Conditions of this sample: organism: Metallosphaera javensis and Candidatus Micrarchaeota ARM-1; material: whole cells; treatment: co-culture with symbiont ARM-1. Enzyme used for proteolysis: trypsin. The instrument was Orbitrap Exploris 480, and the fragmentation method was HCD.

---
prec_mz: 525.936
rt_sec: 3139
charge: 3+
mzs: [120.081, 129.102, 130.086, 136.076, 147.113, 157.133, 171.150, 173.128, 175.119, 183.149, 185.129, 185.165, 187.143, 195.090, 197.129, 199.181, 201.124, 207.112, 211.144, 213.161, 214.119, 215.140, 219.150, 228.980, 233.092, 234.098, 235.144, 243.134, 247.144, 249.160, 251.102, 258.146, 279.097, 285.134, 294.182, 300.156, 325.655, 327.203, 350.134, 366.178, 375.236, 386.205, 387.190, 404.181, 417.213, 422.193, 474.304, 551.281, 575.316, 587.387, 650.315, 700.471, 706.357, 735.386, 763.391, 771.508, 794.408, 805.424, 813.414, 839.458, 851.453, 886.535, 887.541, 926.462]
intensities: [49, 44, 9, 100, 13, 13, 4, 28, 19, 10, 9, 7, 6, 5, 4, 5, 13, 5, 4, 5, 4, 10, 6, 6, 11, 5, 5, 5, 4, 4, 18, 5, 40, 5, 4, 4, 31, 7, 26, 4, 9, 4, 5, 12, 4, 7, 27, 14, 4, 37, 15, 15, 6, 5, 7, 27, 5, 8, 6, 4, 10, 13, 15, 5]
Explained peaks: 147.113 = y1, 551.281 = y4, 813.414 = y6, 285.134 = b2, 422.193 = b3, 650.315 = b5, 325.655 = b5^2, 763.391 = b6, 926.462 = b7, 129.102 = y1-H2O, 130.086 = y1-NH3, 258.146 = y2-H2O, 386.205 = y3-H2O, 387.190 = y3-NH3, 404.181 = b3-H2O, 366.178 = int. HLD, 120.081 = Imm-F, 136.076 = Imm-Y
Peptide: HFHLDLYVFQEK
Probability correct: 0.99
Molecular formula: C76H106N18O19 | Calculated mass: 1574.7882 Da | Share of listed intensity explained: 41% | Residues whose order the peaks leave open: H1-F2, L4-D5, F9-E11